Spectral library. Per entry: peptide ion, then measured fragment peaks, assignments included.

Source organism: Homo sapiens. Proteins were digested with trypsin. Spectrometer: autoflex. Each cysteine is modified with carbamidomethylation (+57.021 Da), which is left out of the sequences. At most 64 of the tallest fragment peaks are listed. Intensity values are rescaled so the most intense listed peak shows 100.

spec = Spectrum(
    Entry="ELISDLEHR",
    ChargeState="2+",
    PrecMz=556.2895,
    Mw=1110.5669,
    peak_mz=np.array([215.138, 233.165, 243.131, 258.103, 260.193, 310.174, 312.179, 327.137, 339.159, 340.142, 358.164, 364.142, 376.184, 378.684, 387.173, 390.109, 390.119, 397.171, 426.216, 440.178, 441.220, 455.232, 471.183, 487.242, 491.768, 500.216, 501.299, 519.203, 540.236, 540.258, 547.285, 547.880, 554.305, 579.315, 589.241, 599.233, 616.312, 632.180, 648.319, 650.329, 666.346, 667.334, 669.328, 670.340, 704.356, 726.310, 732.398, 735.336, 738.341, 738.358, 742.440, 756.359, 770.417, 784.319, 784.424, 786.423, 811.384, 835.417, 837.314, 850.367, 869.443, 913.470, 984.551, 997.441]),
    intensity=np.array([10, 8, 8, 4, 4, 10, 8, 4, 4, 5, 4, 5, 5, 10, 5, 5, 5, 4, 6, 6, 8, 6, 5, 4, 7, 6, 8, 4, 4, 5, 13, 4, 12, 6, 5, 4, 7, 4, 7, 5, 5, 7, 25, 4, 4, 4, 6, 11, 4, 5, 7, 100, 5, 5, 4, 8, 4, 5, 5, 41, 53, 17, 5, 11]),
    ion=["a2", "", "b2", "", "", "", "y2", "", "", "", "", "", "", "y6++", "", "", "", "", "y7-H2O++", "", "y3", "", "", "", "y8++", "", "", "", "", "b5-H2O", "p-H2O++", "", "y4", "", "", "", "", "", "", "", "", "", "y5", "", "", "", "", "", "", "", "", "y6", "", "", "", "", "", "", "", "", "y7", "", "", ""]
)
Est. probability: 0.99

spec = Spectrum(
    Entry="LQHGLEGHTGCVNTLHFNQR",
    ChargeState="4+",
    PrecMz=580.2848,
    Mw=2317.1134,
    peak_mz=np.array([175.121, 242.113, 275.639, 308.168, 334.134, 351.173, 374.163, 380.602, 387.142, 395.183, 417.703, 465.175, 467.717, 471.738, 475.200, 479.742, 487.242, 499.225, 506.245, 532.276, 532.289, 535.250, 537.311, 542.801, 547.768, 564.284, 568.589, 572.311, 582.258, 589.355, 590.365, 599.611, 624.594, 637.274, 647.315, 686.375, 691.322, 693.333, 701.333, 701.349, 702.439, 703.367, 716.327, 723.843, 735.369, 743.846, 796.425, 797.362, 814.424, 816.476, 845.410, 847.427, 876.474, 885.409, 885.498, 915.476, 917.469, 928.496, 945.522, 950.387, 1005.516, 1062.536, 1080.541, 1129.608]),
    intensity=np.array([14, 32, 18, 16, 22, 27, 20, 15, 15, 15, 15, 17, 15, 65, 24, 16, 15, 17, 21, 14, 21, 17, 14, 19, 29, 54, 17, 20, 25, 36, 19, 14, 19, 22, 19, 16, 24, 15, 34, 38, 21, 14, 25, 26, 17, 19, 30, 17, 30, 60, 16, 42, 21, 22, 32, 14, 14, 24, 100, 25, 14, 40, 16, 15]),
    ion=["y1", "", "", "HGL internal", "", "y5++", "", "", "", "", "", "", "", "", "", "", "b9++", "", "", "", "b5-NH3", "", "", "", "", "y4", "", "", "", "", "", "", "", "", "y17+++", "", "", "b13-H2O++", "", "y5", "", "", "", "y12++", "b7", "b14-H2O++", "", "", "y6", "", "", "", "", "y15++", "", "y7", "", "", "", "", "", "", "", ""]
)
Est. probability: 0.99

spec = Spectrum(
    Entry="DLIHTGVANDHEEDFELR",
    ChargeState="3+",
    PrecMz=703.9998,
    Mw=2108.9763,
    peak_mz=np.array([235.106, 252.153, 258.143, 288.201, 416.686, 479.261, 537.742, 538.245, 564.312, 573.287, 580.303, 584.594, 589.326, 590.264, 603.636, 622.270, 622.620, 627.962, 635.252, 642.797, 644.265, 651.808, 652.288, 652.781, 656.703, 659.978, 679.324, 679.339, 687.799, 688.815, 689.659, 690.217, 692.308, 692.651, 695.310, 697.990, 698.511, 736.402, 737.338, 741.796, 757.840, 765.845, 766.343, 773.835, 797.846, 798.849, 807.434, 808.380, 816.364, 818.366, 875.897, 876.393, 884.895, 898.400, 911.890, 937.418, 938.409, 941.429, 968.941, 1036.516, 1037.504, 1038.965, 1074.477, 1303.557]),
    intensity=np.array([9, 9, 11, 16, 15, 17, 13, 20, 30, 17, 25, 24, 9, 93, 9, 9, 9, 24, 12, 13, 11, 9, 34, 20, 12, 12, 9, 15, 10, 13, 9, 11, 13, 20, 18, 100, 9, 15, 11, 11, 10, 28, 58, 20, 11, 13, 16, 51, 91, 11, 11, 18, 73, 12, 16, 35, 11, 20, 10, 14, 22, 9, 20, 11]),
    ion=["", "", "TGV internal", "y2", "", "b4", "y8++", "", "y4", "", "b5", "", "", "y15+++", "", "", "", "y16+++", "", "b12-H2O++", "", "b12++", "y10++", "", "", "", "", "y5", "y11++", "", "", "", "", "", "", "p-H2O+++", "", "b7", "y12++", "", "", "y13++", "", "b14++", "", "", "b8", "y6", "y14++", "", "y15-H2O++", "y15-NH3++", "y15++", "", "b16++", "y7", "", "y16++", "", "b10", "", "", "y8", "y10"]
)
Est. probability: 0.99